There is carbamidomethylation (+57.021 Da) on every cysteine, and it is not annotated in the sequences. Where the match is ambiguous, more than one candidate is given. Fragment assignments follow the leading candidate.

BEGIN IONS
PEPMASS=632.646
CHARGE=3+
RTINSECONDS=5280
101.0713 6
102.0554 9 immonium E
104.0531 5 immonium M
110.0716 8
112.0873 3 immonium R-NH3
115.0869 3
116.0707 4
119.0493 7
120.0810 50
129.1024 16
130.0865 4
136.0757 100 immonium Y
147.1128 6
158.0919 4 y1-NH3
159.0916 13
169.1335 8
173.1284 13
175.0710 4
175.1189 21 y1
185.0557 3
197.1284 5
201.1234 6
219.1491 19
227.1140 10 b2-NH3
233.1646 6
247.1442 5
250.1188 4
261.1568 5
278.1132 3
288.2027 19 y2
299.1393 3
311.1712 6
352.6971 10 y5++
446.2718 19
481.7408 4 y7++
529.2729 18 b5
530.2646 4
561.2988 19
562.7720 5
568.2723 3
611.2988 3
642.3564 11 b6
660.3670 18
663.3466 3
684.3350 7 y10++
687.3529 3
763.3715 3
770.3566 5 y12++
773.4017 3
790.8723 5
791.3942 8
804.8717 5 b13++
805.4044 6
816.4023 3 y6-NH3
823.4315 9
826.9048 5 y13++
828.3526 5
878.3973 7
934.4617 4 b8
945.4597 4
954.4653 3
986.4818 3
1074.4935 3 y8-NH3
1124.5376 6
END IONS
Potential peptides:
  SRLGDLYEEEMRELR | 99%
PTMs: none; Elemental formula: C79H130N24O28S; Intensity explained: 42%; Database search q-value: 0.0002; Order not fixed by the main ion series: S1-R2, G4-D5, Y7-E8, M11-E13

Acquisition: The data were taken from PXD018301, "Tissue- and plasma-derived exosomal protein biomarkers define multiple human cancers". Organisms in this study: Homo sapiens and Mus musculus. The sample: strain: Pan02 (pancreatic cancer cell line); material: exosomes from cell culture supernatant; extract: sequential ultracentrifugation, tryptic digest. Proteolysis was carried out with trypsin. Spectra were acquired by HCD fragmentation.